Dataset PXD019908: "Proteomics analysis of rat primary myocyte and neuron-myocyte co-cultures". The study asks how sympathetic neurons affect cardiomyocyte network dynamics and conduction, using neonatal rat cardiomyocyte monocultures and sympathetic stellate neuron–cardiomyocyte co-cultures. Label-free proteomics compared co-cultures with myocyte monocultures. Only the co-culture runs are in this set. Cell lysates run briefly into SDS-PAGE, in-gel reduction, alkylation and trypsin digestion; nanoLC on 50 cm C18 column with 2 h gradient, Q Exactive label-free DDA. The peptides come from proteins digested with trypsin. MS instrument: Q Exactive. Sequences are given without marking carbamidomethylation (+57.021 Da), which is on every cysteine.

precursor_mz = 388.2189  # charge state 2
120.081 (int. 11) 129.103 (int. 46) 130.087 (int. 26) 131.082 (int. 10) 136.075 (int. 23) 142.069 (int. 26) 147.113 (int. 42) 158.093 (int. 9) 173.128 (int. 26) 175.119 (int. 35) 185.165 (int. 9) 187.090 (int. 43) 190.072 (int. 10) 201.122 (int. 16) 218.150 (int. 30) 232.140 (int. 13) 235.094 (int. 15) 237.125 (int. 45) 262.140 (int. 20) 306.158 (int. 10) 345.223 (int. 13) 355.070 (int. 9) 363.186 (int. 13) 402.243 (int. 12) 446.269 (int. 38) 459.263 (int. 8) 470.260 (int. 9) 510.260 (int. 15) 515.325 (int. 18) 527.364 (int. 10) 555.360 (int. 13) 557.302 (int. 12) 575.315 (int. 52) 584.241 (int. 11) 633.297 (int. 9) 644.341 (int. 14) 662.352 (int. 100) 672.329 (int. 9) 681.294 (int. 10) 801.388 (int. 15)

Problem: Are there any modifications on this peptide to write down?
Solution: No, nothing to report.

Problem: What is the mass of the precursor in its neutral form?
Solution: The neutral mass is 774.423 Da, from (m/z − 1.00728) × 2.

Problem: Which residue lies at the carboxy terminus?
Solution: R, that is, arginine.

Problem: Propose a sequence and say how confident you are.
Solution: LSETLGR - secure

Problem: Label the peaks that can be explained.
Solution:
158.09 y1-NH3
173.13 a2
175.12 y1
201.12 b2
232.14 y2
345.22 y3
446.27 y4
557.30 y5-H2O
575.32 y5
644.34 y6-H2O
662.35 y6

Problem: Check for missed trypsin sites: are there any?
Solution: Zero missed sites.

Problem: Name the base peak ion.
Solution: The peak at m/z 662.352 is y6: the last 6 residues (SETLGR), charge 1+.

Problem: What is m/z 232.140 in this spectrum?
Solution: m/z 232.140 is y2: the last 2 residues (GR), charge 1+.